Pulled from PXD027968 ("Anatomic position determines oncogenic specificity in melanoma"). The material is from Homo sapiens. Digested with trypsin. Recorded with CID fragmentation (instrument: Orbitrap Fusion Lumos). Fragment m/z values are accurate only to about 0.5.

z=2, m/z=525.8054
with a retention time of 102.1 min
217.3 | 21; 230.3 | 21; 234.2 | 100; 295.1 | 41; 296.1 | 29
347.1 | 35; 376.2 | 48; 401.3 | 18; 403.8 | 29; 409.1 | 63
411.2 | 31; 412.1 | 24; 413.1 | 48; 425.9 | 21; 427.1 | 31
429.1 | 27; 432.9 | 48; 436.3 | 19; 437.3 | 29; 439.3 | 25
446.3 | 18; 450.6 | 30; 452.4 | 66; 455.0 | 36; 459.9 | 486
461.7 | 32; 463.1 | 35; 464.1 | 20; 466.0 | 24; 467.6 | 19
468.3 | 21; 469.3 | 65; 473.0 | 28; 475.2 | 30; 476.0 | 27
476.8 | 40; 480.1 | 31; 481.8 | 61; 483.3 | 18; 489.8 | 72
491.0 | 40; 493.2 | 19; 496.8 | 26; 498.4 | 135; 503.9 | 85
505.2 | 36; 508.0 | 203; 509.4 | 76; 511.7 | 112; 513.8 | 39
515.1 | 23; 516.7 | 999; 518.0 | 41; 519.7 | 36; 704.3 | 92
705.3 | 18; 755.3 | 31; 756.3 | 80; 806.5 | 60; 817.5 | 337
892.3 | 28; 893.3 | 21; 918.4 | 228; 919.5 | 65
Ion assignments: 234.2 -> y2+ | 347.1 -> y3+ | 459.9 -> y4+ | 516.7 -> p-H2O++ | 704.3 -> b4+ | 705.3 -> b4+ 13C | 817.5 -> b5+ | 918.4 -> b6+ | 919.5 -> b6+ 13C
Best hit: [TMT6plex]-FVDILTN
P(correct): 90%
Chemical formula: C46[13C]4H80N9[15N]O14
From protein: Isoleucine--tRNA ligase, cytoplasmic (IARS1, P41252)
Position in protein: 726-732
Species: Homo sapiens
Precursor neutral mass: 1049.596 Da
Specificity: one end was not made by the enzyme